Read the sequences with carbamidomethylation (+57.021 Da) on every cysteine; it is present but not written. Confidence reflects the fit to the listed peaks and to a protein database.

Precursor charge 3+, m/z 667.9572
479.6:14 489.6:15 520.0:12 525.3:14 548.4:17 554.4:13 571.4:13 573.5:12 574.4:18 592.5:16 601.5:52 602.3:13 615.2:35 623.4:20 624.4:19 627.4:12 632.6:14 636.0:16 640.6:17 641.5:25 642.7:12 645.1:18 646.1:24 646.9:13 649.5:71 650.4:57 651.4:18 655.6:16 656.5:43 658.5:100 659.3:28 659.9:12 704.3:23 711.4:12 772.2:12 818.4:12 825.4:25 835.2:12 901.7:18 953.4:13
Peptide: SPDYQINCAQNSQYADK
Confidence: 90%
Chemical formula: C83H124N24O32S | Theoretical neutral mass: 2000.8534 Da | Cleavages seen: 6 of 16 | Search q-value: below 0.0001 | Precursor neutral mass: 2000.850 Da
Fragment ions: 649.5: y11^2, 825.4: y7, 704.3: b6, 489.6: b8^2, 525.3: b9^2, 953.4: y8, 818.4: b7, 711.4: y6

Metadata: The analysed material came from Magallana gigas. Gill mitochondria isolated; total proteins separated by 1D PAGE and in-gel trypsin digested (LTQ Orbitrap Classic), or phosphoproteins enriched with Pro-Q Diamond, short 1D PAGE cleanup, in-gel digestion, StageTips; C18 nanoLC, data-dependent CID MS/MS on LTQ Orbitrap Velos. Sample conditions: material: gill mitochondria; extract: phosphoprotein-enriched mitochondrial proteins. Peptides were generated by digestion with trypsin. Fragment m/z values are accurate only to about 0.5.